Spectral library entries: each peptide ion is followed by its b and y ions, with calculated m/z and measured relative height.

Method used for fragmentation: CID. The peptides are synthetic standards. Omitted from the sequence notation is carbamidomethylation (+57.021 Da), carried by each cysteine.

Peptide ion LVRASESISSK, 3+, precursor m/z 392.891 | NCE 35
```
Ion at 147.113, int. 40 [y_1]
Ion at 185.134, int. 300 [b_3++]
Ion at 213.160, int. 170 [b_2]
Ion at 217.634, int. 100 [y_4++]
Ion at 220.653, int. 10 [b_4++]
Ion at 234.145, int. 60 [y_2]
Ion at 261.150, int. 210 [y_5++]
Ion at 264.169, int. 80 [b_5++]
Ion at 321.177, int. 900 [y_3]
Ion at 328.690, int. 300 [b_6++]
Ion at 369.261, int. 60 [b_3]
Ion at 372.206, int. 210 [b_7++]
Ion at 428.748, int. 110 [b_8++]
Ion at 434.261, int. 330 [y_4]
Ion at 440.298, int. 50 [b_4]
Ion at 472.264, int. 40 [b_9++]
Ion at 482.757, int. 1000 [y_9++]
Ion at 515.780, int. 30 [b_10++]
Ion at 521.293, int. 630 [y_5]
Ion at 527.330, int. 90 [b_5]
Ion at 532.291, int. 820 [y_10++]
Ion at 650.336, int. 70 [y_6]
Ion at 656.373, int. 200 [b_6]
Ion at 743.405, int. 190 [b_7]
```

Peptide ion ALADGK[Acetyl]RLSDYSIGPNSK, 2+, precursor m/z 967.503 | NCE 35
```
Ion at 371.193, int. 10 [b_4]
Ion at 428.214, int. 10 [b_5]
Ion at 445.241, int. 90 [y_4]
Ion at 477.772, int. 10 [b_9++]
Ion at 502.262, int. 340 [y_5]
Ion at 598.320, int. 30 [b_6]
Ion at 615.346, int. 100 [y_6]
Ion at 616.817, int. 10 [b_11++]
Ion at 660.333, int. 20 [b_12++]
Ion at 668.846, int. 10 [y_12++]
Ion at 702.378, int. 170 [y_7]
Ion at 716.875, int. 10 [b_13++]
Ion at 745.386, int. 10 [b_14++]
Ion at 754.421, int. 40 [b_7]
Ion at 782.410, int. 820 [y_14++]
Ion at 793.912, int. 20 [b_15++]
Ion at 839.923, int. 80 [y_15++]
Ion at 865.441, int. 750 [y_8]
Ion at 867.505, int. 50 [b_8]
Ion at 875.442, int. 60 [y_16++]
Ion at 894.450, int. 40 [b_17++]
Ion at 931.984, int. 40 [y_17++]
Ion at 954.537, int. 70 [b_9]
Ion at 980.468, int. 50 [y_9]
Ion at 1067.500, int. 60 [y_10]
Ion at 1069.564, int. 1000 [b_10]
Ion at 1180.584, int. 60 [y_11]
Ion at 1232.627, int. 210 [b_11]
Ion at 1319.659, int. 150 [b_12]
Ion at 1336.686, int. 40 [y_12]
Ion at 1432.743, int. 620 [b_13]
Ion at 1489.765, int. 250 [b_14]
Ion at 1563.812, int. 20 [y_14]
Ion at 1678.839, int. 20 [y_15]
Ion at 1700.860, int. 50 [b_16]
Ion at 1787.892, int. 20 [b_17]
```

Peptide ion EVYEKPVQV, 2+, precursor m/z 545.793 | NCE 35
```
Ion at 229.118, int. 419 [b_2]
Ion at 246.145, int. 290 [y_2]
Ion at 325.163, int. 113 [b_5++]
Ion at 345.213, int. 16 [y_3]
Ion at 350.205, int. 32 [y_6++]
Ion at 373.690, int. 581 [b_6++]
Ion at 392.182, int. 65 [b_3]
Ion at 423.224, int. 355 [b_7++]
Ion at 431.737, int. 887 [y_7++]
Ion at 442.266, int. 403 [y_4]
Ion at 481.271, int. 65 [y_8++]
Ion at 487.253, int. 887 [b_8++]
Ion at 521.224, int. 97 [b_4]
Ion at 570.361, int. 1000 [y_5]
Ion at 649.319, int. 65 [b_5]
Ion at 699.404, int. 436 [y_6]
Ion at 746.372, int. 48 [b_6]
Ion at 845.440, int. 226 [b_7]
Ion at 862.467, int. 839 [y_7]
Ion at 973.499, int. 81 [b_8]
```

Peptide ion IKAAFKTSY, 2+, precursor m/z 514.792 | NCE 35
```
Ion at 182.081, int. 70 [y_1]
Ion at 242.186, int. 200 [b_2]
Ion at 269.113, int. 30 [y_2]
Ion at 313.223, int. 50 [b_3]
Ion at 370.161, int. 30 [y_3]
Ion at 384.261, int. 30 [b_4]
Ion at 424.255, int. 80 [b_8++]
Ion at 458.250, int. 350 [y_8++]
Ion at 498.256, int. 60 [y_4]
Ion at 531.329, int. 30 [b_5]
Ion at 645.324, int. 130 [y_5]
Ion at 659.424, int. 40 [b_6]
Ion at 716.361, int. 190 [y_6]
Ion at 760.472, int. 20 [b_7]
Ion at 787.398, int. 1000 [y_7]
Ion at 847.504, int. 30 [b_8]
Ion at 915.493, int. 10 [y_8]
```

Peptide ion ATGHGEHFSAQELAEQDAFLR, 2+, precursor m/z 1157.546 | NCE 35
```
Ion at 367.172, int. 50 [b_4]
Ion at 424.194, int. 30 [b_5]
Ion at 435.271, int. 40 [y_3]
Ion at 506.309, int. 780 [y_4]
Ion at 553.237, int. 250 [b_6]
Ion at 562.249, int. 20 [b_11++]
Ion at 621.336, int. 110 [y_5]
Ion at 626.771, int. 20 [b_12++]
Ion at 690.295, int. 270 [b_7]
Ion at 695.852, int. 20 [y_12++]
Ion at 718.831, int. 20 [b_14++]
Ion at 739.368, int. 20 [y_13++]
Ion at 749.394, int. 420 [y_6]
Ion at 783.353, int. 30 [b_15++]
Ion at 812.902, int. 30 [y_14++]
Ion at 837.364, int. 430 [b_8]
Ion at 878.437, int. 500 [y_7]
Ion at 881.431, int. 50 [y_15++]
Ion at 904.895, int. 40 [b_17++]
Ion at 924.396, int. 110 [b_9]
Ion at 940.414, int. 70 [b_18++]
Ion at 945.953, int. 30 [y_16++]
Ion at 949.474, int. 680 [y_8]
Ion at 974.463, int. 340 [y_17++]
Ion at 995.433, int. 250 [b_10]
Ion at 1013.948, int. 140 [b_19++]
Ion at 1042.993, int. 490 [y_18++]
Ion at 1062.558, int. 610 [y_9]
Ion at 1070.490, int. 70 [b_20++]
Ion at 1071.504, int. 580 [y_19++]
Ion at 1122.027, int. 120 [y_20++]
Ion at 1123.492, int. 300 [b_11]
Ion at 1191.600, int. 320 [y_10]
Ion at 1252.534, int. 320 [b_12]
Ion at 1319.659, int. 310 [y_11]
Ion at 1365.618, int. 330 [b_13]
Ion at 1390.696, int. 400 [y_12]
Ion at 1436.655, int. 300 [b_14]
Ion at 1477.728, int. 1000 [y_13]
Ion at 1565.698, int. 200 [b_15]
Ion at 1624.797, int. 630 [y_14]
Ion at 1693.756, int. 80 [b_16]
Ion at 1761.855, int. 450 [y_15]
Ion at 1808.783, int. 440 [b_17]
Ion at 1879.821, int. 40 [b_18]
Ion at 1890.898, int. 70 [y_16]
Ion at 1947.920, int. 160 [y_17]
```

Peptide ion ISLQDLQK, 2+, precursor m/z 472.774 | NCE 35
```
Ion at 147.113, int. 40 [y_1]
Ion at 201.123, int. 260 [b_2]
Ion at 275.171, int. 40 [y_2]
Ion at 314.207, int. 20 [b_3]
Ion at 372.716, int. 330 [y_6++]
Ion at 388.255, int. 90 [y_3]
Ion at 416.232, int. 60 [y_7++]
Ion at 442.266, int. 80 [b_4]
Ion at 503.282, int. 220 [y_4]
Ion at 557.293, int. 70 [b_5]
Ion at 631.341, int. 420 [y_5]
Ion at 670.377, int. 30 [b_6]
Ion at 744.425, int. 1000 [y_6]
Ion at 798.436, int. 100 [b_7]
Ion at 831.457, int. 550 [y_7]
```

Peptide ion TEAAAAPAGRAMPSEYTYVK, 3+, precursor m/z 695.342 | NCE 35
```
Ion at 231.098, int. 90 [b_2]
Ion at 302.135, int. 60 [b_3]
Ion at 373.172, int. 50 [b_4]
Ion at 444.209, int. 40 [b_5]
Ion at 445.219, int. 10 [y_7++]
Ion at 484.251, int. 20 [b_11++]
Ion at 493.745, int. 70 [y_8++]
Ion at 510.292, int. 10 [y_4]
Ion at 515.246, int. 80 [b_6]
Ion at 549.772, int. 40 [b_12++]
Ion at 559.265, int. 10 [y_9++]
Ion at 612.299, int. 30 [b_7]
Ion at 641.814, int. 10 [b_14++]
Ion at 673.356, int. 20 [y_5]
Ion at 683.336, int. 70 [b_8]
Ion at 740.357, int. 100 [b_9]
Ion at 785.390, int. 740 [y_14++]
Ion at 787.867, int. 20 [b_16++]
Ion at 820.909, int. 400 [y_15++]
Ion at 838.391, int. 10 [b_17++]
Ion at 856.427, int. 550 [y_16++]
Ion at 891.946, int. 350 [y_17++]
Ion at 927.464, int. 1000 [y_18++]
Ion at 969.457, int. 20 [b_19++]
Ion at 986.483, int. 70 [y_8]
Ion at 1098.536, int. 20 [b_12]
```

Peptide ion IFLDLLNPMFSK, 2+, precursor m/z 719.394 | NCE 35
```
Ion at 234.145, int. 100 [y_2]
Ion at 261.160, int. 250 [b_2]
Ion at 374.244, int. 80 [b_3]
Ion at 381.213, int. 300 [y_3]
Ion at 418.720, int. 20 [y_7++]
Ion at 475.262, int. 110 [y_8++]
Ion at 489.271, int. 410 [b_4]
Ion at 512.254, int. 80 [y_4]
Ion at 532.776, int. 30 [y_9++]
Ion at 589.318, int. 200 [y_10++]
Ion at 602.355, int. 660 [b_5]
Ion at 609.307, int. 1000 [y_5]
Ion at 662.852, int. 120 [y_11++]
Ion at 829.482, int. 410 [b_7]
Ion at 836.433, int. 950 [y_7]
Ion at 926.535, int. 30 [b_8]
Ion at 949.518, int. 300 [y_8]
Ion at 1057.575, int. 170 [b_9]
Ion at 1064.544, int. 440 [y_9]
Ion at 1177.629, int. 680 [y_10]
Ion at 1204.643, int. 210 [b_10]
Ion at 1291.676, int. 50 [b_11]
Ion at 1324.697, int. 30 [y_11]
```

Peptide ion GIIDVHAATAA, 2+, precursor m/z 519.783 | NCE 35
```
Ion at 161.092, int. 94 [y_2]
Ion at 171.113, int. 94 [b_2]
Ion at 262.140, int. 219 [y_3]
Ion at 284.197, int. 125 [b_3]
Ion at 333.177, int. 31 [y_4]
Ion at 353.698, int. 16 [b_7++]
Ion at 389.216, int. 31 [b_8++]
Ion at 399.224, int. 78 [b_4]
Ion at 404.214, int. 78 [y_5]
Ion at 434.730, int. 891 [y_9++]
Ion at 439.740, int. 156 [b_9++]
Ion at 475.259, int. 1000 [b_10++]
Ion at 491.272, int. 469 [y_10++]
Ion at 498.292, int. 188 [b_5]
Ion at 541.273, int. 125 [y_6]
Ion at 635.351, int. 141 [b_6]
Ion at 640.341, int. 141 [y_7]
Ion at 706.388, int. 62 [b_7]
Ion at 755.368, int. 516 [y_8]
Ion at 777.425, int. 734 [b_8]
Ion at 868.452, int. 578 [y_9]
Ion at 878.473, int. 594 [b_9]
Ion at 949.510, int. 94 [b_10]
```

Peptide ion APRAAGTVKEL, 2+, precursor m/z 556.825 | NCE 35
```
Ion at 261.145, int. 20 [y_2]
Ion at 325.198, int. 80 [b_3]
Ion at 389.239, int. 40 [y_3]
Ion at 426.756, int. 20 [b_9++]
Ion at 467.272, int. 20 [b_5]
Ion at 472.780, int. 90 [y_9++]
Ion at 488.308, int. 10 [y_4]
Ion at 491.277, int. 1000 [b_10++]
Ion at 521.306, int. 30 [y_10++]
Ion at 524.294, int. 50 [b_6]
Ion at 625.342, int. 40 [b_7]
Ion at 724.410, int. 290 [b_8]
Ion at 788.451, int. 100 [y_8]
Ion at 852.505, int. 130 [b_9]
Ion at 981.548, int. 30 [b_10]
```

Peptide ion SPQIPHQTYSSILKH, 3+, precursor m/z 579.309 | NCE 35
```
Ion at 185.092, int. 20 [b_2]
Ion at 313.151, int. 40 [b_3]
Ion at 342.706, int. 20 [y_6++]
Ion at 394.706, int. 30 [b_7++]
Ion at 397.256, int. 30 [y_3]
Ion at 424.237, int. 10 [y_7++]
Ion at 426.235, int. 130 [b_4]
Ion at 445.230, int. 20 [b_8++]
Ion at 474.761, int. 20 [y_8++]
Ion at 510.340, int. 40 [y_4]
Ion at 523.287, int. 20 [b_5]
Ion at 526.762, int. 120 [b_9++]
Ion at 538.790, int. 50 [y_9++]
Ion at 570.278, int. 250 [b_10++]
Ion at 597.372, int. 50 [y_5]
Ion at 607.320, int. 50 [y_10++]
Ion at 613.794, int. 10 [b_11++]
Ion at 655.846, int. 1000 [y_11++]
Ion at 660.346, int. 50 [b_6]
Ion at 670.336, int. 60 [b_12++]
Ion at 684.404, int. 80 [y_6]
Ion at 712.388, int. 260 [y_12++]
Ion at 726.878, int. 90 [b_13++]
Ion at 776.418, int. 120 [y_13++]
Ion at 790.925, int. 90 [b_14++]
Ion at 824.944, int. 50 [y_14++]
Ion at 847.467, int. 30 [y_7]
Ion at 948.515, int. 30 [y_8]
Ion at 1339.664, int. 10 [b_12]
Ion at 1452.748, int. 20 [b_13]
```

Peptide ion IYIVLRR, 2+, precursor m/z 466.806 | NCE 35
```
Ion at 175.119, int. 833 [y_1]
Ion at 272.190, int. 115 [y_4++]
Ion at 277.155, int. 781 [b_2]
Ion at 328.732, int. 490 [y_5++]
Ion at 331.220, int. 135 [y_2]
Ion at 379.750, int. 21 [b_6++]
Ion at 390.239, int. 312 [b_3]
Ion at 410.264, int. 667 [y_6++]
Ion at 444.304, int. 635 [y_3]
Ion at 489.307, int. 135 [b_4]
Ion at 543.373, int. 406 [y_4]
Ion at 602.391, int. 73 [b_5]
Ion at 656.457, int. 573 [y_5]
Ion at 758.492, int. 1000 [b_6]
Ion at 819.520, int. 52 [y_6]
```